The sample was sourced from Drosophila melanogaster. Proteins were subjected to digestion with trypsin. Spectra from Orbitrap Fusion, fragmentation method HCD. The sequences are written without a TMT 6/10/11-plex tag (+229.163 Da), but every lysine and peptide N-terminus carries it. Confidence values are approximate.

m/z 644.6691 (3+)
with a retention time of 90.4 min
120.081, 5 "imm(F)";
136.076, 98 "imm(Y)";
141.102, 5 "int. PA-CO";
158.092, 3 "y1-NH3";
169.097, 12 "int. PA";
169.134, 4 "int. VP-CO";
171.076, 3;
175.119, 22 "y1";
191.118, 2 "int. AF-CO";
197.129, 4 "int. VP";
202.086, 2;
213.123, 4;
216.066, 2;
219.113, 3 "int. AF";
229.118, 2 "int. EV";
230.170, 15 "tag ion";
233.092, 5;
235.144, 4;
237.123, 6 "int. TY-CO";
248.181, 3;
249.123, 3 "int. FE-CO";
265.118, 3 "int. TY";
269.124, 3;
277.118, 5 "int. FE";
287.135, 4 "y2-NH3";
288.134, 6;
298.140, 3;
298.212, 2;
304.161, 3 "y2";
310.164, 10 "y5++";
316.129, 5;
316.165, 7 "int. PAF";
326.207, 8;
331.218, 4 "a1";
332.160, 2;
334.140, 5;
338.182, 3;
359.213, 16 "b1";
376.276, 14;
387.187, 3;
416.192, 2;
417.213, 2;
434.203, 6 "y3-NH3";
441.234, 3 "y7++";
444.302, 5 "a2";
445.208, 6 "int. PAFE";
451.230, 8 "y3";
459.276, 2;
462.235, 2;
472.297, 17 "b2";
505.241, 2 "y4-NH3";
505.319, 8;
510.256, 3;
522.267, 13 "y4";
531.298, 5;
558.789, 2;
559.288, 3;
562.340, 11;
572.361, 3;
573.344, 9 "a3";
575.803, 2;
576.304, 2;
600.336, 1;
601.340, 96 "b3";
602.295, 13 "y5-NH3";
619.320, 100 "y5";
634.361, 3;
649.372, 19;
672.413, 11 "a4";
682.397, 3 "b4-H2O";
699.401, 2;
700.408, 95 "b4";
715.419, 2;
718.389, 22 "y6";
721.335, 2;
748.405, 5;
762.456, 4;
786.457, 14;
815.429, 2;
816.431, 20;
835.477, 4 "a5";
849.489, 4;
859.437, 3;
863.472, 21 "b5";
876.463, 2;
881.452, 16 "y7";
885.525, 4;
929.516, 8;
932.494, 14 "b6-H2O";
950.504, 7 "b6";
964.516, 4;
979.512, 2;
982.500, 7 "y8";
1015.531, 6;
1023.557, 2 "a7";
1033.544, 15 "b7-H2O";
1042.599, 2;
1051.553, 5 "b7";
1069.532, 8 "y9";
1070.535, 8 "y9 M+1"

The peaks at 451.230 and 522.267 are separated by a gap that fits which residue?
The observed gap, 71.037, agrees with the residue mass of alanine (A), 71.037.

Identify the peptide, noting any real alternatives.
* EIEVYSTYVPAFER, probability 0.99

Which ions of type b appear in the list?
b1, b2, b3, b4, b5, b6 and b7.

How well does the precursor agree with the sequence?
The m/z calculates to 644.6699, so the error is -1.3 ppm.